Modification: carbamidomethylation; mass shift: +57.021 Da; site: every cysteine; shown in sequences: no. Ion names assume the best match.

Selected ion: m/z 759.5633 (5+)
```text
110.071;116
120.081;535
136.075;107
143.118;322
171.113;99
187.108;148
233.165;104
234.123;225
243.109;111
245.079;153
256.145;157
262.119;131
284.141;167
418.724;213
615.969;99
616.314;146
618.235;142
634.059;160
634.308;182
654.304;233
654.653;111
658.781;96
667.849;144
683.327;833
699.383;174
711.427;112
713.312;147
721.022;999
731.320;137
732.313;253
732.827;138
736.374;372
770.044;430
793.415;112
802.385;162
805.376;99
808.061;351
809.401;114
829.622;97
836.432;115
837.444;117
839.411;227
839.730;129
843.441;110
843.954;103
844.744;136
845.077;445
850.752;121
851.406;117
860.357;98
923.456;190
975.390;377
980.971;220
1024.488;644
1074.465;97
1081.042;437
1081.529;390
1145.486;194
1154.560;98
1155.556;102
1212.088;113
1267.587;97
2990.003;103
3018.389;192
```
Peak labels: y5 at 699.383, y6 at 836.432, y6²⁺ at 418.724, y12²⁺ at 667.849, y13²⁺ at 736.374, y15²⁺ at 843.441, y16²⁺ at 923.456, y16³⁺ at 615.969, y17²⁺ at 980.971, y18²⁺ at 1024.488, y18³⁺ at 683.327, y19²⁺ at 1081.042, y19³⁺ at 721.022, y20²⁺ at 1154.560, y20³⁺ at 770.044, y21³⁺ at 808.061, y22³⁺ at 850.752, b2 at 171.113, b10 at 1145.486, a2 at 143.118, int(NF-CO) at 234.123, int(QN) at 243.109, int(ED) at 245.079, int(PW-CO) at 256.145, int(NF) at 262.119, int(PW) at 284.141, int(PWSCS) at 618.235, int(PWSCSI) at 731.320, immonium H at 110.071, immonium F at 120.081, immonium Y at 136.075
Top candidate: GLPWSCSIEDVQNFLSDCTIHDGVAGVHFIYTR
Certainty: 90%
Other possibilities: none found
Molecular formula: C168H249N45O52S2
Matched intensity: 61%
Bonds covered: 14 of 32
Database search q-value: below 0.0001
Protein: Heterogeneous nuclear ribonucleoprotein F (Hnrnpf, Q9Z2X1)
Location: 17-49
Protein's organism: Mus musculus
Residues whose order the peaks leave open: G1-L2, P3-D10, T19-I20, D22-V27, F29-R33

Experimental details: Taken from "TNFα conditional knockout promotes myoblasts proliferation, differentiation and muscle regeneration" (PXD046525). Sample origin: Mus musculus. Recorded for this sample: material: primary myoblasts; genotype: floxed control (Tnf flox); time: 2 days differentiation; extract: cytoplasmic protein fraction. The protein sample was treated with trypsin for digestion. Peptides were fragmented with HCD and the spectra were recorded on Orbitrap Exploris 480.